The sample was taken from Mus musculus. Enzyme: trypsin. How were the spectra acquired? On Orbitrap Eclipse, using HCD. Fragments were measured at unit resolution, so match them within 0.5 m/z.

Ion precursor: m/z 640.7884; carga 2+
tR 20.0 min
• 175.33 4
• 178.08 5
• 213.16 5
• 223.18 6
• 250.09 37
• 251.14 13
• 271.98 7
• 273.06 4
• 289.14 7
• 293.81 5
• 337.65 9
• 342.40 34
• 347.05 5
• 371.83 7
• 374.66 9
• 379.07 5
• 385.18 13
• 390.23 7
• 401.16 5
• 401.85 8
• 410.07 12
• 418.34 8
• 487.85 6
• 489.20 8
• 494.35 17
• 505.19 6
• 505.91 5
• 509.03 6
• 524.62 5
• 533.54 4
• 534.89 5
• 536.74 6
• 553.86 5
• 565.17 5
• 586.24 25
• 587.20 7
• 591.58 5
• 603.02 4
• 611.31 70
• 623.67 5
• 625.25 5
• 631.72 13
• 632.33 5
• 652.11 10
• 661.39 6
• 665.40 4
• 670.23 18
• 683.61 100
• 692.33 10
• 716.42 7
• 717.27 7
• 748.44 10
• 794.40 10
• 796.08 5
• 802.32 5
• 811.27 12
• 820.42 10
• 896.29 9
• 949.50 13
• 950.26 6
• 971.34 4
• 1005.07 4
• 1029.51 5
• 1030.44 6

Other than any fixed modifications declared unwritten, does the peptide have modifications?
The answer is yes: cyclisation to pyroglutamate on the N-terminus and carbamidomethylation on C2.

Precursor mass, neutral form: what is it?
1279.562 Da, obtained as 2 × (m/z − 1.00728).

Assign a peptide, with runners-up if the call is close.
[Gln->pyro-Glu]-QC[Carbamidomethyl]SSSHPEPIR (98%)

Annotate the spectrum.
y5+ at 611.31, b6+ at 670.23, prec-H2O++ at 631.72, y3+ at 385.18, y6+ at 748.44, b6-H2O+ at 652.11, y6++ at 374.66, b8+ at 896.29, b2+ at 271.98

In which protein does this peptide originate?
Phosphatidylinositol 4-phosphate 3-kinase C2 domain-containing subunit alpha (Pik3c2a, Q61194), residues 12 to 22.